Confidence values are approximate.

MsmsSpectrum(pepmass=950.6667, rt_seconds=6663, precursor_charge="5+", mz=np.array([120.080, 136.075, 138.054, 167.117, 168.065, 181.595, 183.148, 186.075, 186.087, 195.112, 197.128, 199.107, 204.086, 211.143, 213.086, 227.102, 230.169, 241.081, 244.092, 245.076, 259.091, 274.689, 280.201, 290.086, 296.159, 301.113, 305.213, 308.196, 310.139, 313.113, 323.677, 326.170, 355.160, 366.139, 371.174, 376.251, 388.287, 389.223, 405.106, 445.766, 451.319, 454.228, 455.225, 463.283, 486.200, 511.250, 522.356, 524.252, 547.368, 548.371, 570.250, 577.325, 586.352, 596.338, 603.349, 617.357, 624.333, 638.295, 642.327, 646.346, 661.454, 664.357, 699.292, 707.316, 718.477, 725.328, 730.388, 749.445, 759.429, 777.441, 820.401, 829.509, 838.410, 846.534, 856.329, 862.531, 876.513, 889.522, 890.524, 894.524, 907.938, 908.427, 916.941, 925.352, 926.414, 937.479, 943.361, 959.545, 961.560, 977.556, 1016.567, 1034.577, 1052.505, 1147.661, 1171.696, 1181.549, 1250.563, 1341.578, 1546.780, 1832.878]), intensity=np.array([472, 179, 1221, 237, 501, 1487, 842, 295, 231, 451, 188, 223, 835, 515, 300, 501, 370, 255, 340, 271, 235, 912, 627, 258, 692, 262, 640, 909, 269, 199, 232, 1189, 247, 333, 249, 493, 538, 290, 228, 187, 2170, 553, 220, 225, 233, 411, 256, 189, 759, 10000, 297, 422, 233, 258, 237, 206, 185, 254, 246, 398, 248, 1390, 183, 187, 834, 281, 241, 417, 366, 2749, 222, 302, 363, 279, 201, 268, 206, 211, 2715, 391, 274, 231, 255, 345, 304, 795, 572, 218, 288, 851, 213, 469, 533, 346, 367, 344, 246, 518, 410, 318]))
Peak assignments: 451.319: y(1) +K[TMTpro], 548.371: y(2) +P, 274.689: y(2)(2+), 661.454: y(3) +L, 718.477: y(4) +G, 846.534: y(5) +Q, 961.560: y(6) +D, 1171.696: y(8) +PL, 586.352: y(8)(2+), 376.251: b(1) +[TMTpro]-A, 463.283: b(2) +S, 577.325: b(3) +N, 664.357: b(4) +S, 777.441: b(5) +L, 890.524: b(6) +I, 977.556: b(7) +S, 1034.577: b(8) +G, 1147.661: b(9) +L, 829.509: y(5)-NH3, 646.346: b(4)-H2O, 759.429: b(5)-H2O, 959.545: b(7)-H2O, 1016.567: b(8)-H2O, 1832.878: b(15)-H3PO4, 749.445: a(5), 862.531: a(6), 167.117: internal PP-CO, 183.148: internal PL-CO, 186.087: internal QG, 195.112: internal PP, 199.107: internal PT, 211.143: internal PL, 213.086: internal DP, 241.081: internal EE-H2O, 244.092: internal QD, 245.076: internal DE, 259.091: internal EE, 296.159: internal PPT, 301.113: internal DQG, 308.196: internal PPL, 310.139: internal DPP, 326.170: internal PLD, 371.174: internal C[Carbamidomethyl]PL, 405.106: internal DEC[Carbamidomethyl], 454.228: internal PLDQ, 486.200: internal C[Carbamidomethyl]PLD, 511.250: internal PLDQG, 524.252: internal PPTPM, 603.349: internal PPLPPT, 624.333: internal PLDQGL, 638.295: internal PPTPMN, 642.327: internal PMNSLV, 305.213: whole tag
Ranking: {"[TMTpro]-ASNSLISGLS[Phospho]QDEEDPPLPPTPMNSLVDEC[Carbamidomethyl]PLDQGLPK[TMTpro]": "high"}
Theoretical neutral mass: 4748.3099 Da
From protein: Exopolyphosphatase PRUNE1 (Prune1, Q8BIW1)
Position in protein: 391-428
Species: Mus musculus
Precursor neutral mass: 4748.297 Da
Order not fixed by the main ion series: S10-C30, P31-L32

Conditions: Species: Mus musculus. Experimental condition: strain: Collaborative Cross strains (mixed in multiplex); material: heart; treatment: fasted 6 hours; extract: Fe-NTA phosphopeptide enrichment; multiplexed samples: male and female mice of 58 Collaborative Cross strains plus pooled reference. The protein sample was treated with trypsin for digestion. The technique used to fragment the peptides was HCD.